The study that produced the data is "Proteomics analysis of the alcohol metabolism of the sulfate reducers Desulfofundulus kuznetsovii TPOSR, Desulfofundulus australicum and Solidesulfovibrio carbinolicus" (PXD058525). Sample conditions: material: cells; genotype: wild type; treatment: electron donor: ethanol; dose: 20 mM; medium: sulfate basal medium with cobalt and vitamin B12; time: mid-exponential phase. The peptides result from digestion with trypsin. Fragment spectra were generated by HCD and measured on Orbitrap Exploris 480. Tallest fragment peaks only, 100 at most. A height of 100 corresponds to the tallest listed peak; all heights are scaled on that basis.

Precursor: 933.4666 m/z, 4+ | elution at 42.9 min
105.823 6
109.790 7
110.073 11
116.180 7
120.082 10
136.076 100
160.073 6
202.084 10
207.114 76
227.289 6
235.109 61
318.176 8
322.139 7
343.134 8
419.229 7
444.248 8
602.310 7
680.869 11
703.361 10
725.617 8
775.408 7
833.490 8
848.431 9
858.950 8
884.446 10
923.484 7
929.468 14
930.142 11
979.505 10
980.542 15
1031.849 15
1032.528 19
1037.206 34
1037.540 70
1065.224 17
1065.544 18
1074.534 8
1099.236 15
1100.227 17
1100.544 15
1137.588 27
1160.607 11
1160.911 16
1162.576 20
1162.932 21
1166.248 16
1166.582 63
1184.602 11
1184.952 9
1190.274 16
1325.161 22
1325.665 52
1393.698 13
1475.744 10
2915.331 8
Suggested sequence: YASNGEPLLHPNGYEMIQAAVDHSGVFVTLTTNGK [90%]
Monoisotopic mass: 3729.8097 Da; Bonds covered: 13 of 34; Protein: Radical SAM protein (C3Y92_20075, A0A4P6HQR8); Neutral mass: 3729.837 Da
What each peak is:
110.073: imm(H)
120.082: imm(F)
136.076: imm(Y)
202.084: int. SN
207.114: a2
235.109: b2
318.176: y3
322.139: b3
419.229: y4
680.869: y13^2+
858.950: y17^2+
929.468: y26^3+
979.505: y19^2+
980.542: y9
1037.206: y29^3+
1037.540: y29^3+ M+1
1099.236: y31^3+
1100.544: y21-18^2+
1166.248: y33^3+
1166.582: y33^3+ M+1
1325.161: y25^2+
1325.665: y25^2+ M+1
1393.698: y26^2+
1475.744: y14